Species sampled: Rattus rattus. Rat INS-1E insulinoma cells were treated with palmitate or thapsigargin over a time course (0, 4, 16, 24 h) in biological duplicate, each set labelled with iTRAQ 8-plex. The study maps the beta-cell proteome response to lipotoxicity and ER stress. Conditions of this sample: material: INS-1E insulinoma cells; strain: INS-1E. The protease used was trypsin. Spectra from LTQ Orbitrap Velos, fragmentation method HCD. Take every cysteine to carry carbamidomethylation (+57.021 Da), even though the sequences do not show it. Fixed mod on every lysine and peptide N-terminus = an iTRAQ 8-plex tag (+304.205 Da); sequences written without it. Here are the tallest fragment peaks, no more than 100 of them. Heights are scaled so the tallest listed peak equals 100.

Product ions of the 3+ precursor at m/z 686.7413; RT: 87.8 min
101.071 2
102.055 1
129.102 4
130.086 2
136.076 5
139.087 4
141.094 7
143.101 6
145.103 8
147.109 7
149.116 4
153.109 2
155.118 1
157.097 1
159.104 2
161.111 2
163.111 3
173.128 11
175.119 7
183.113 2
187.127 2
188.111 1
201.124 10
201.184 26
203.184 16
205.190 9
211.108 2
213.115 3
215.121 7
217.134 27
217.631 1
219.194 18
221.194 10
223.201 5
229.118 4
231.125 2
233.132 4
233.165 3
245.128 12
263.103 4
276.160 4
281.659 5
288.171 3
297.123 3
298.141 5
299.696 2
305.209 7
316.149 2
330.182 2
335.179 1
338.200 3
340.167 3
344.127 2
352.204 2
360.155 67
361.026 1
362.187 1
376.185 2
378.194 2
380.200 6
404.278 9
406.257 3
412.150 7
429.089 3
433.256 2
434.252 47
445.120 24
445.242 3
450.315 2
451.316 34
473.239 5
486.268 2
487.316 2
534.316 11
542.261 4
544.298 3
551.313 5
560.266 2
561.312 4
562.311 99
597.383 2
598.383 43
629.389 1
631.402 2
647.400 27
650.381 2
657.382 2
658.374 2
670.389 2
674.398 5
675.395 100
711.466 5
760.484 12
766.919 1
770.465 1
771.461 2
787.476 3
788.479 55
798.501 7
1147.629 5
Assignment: EQLLPFDLSIFK
Chance of being right: 99%
Modified residues: only the fixed ones
Formula: C84[13C]14H156N20[15N]2O25
Monoisotopic mass: 2057.2022 Da
Error: -0.1 ppm
Matched intensity: 68%
Bonds covered: 9 of 11
Protein match: Nischarin (Nisch, Q4G017)
Protein positions: 207-218
Order not fixed by the main ion series: P5-D7
Peak identities: y1 451.32 | y2 598.38 | y2++ 299.70 | y3 711.47 | y4 798.50 | b1 434.25 | b2 562.31 | b3 675.40 | b4 788.48 | b7 1147.63 | b2-H2O 544.30 | b3-H2O 657.38 | b3-NH3 658.37 | b4-H2O 770.47 | a1 406.26 | a2 534.32 | a3 647.40 | a4 760.48 | internal LS-CO 173.13 | internal LS-H2O 183.11 | internal LS 201.12 | internal PF-CO 217.13 | internal DL 229.12 | internal PF 245.13 | internal FD 263.10 | internal DLS-H2O 298.14 | internal DLS 316.15 | internal PFD 360.16 | internal FDL 376.19 | internal LPFD 473.24 | internal PFDLS 560.27 | immonium Q 101.07 | immonium E 102.06 | intact tag 305.21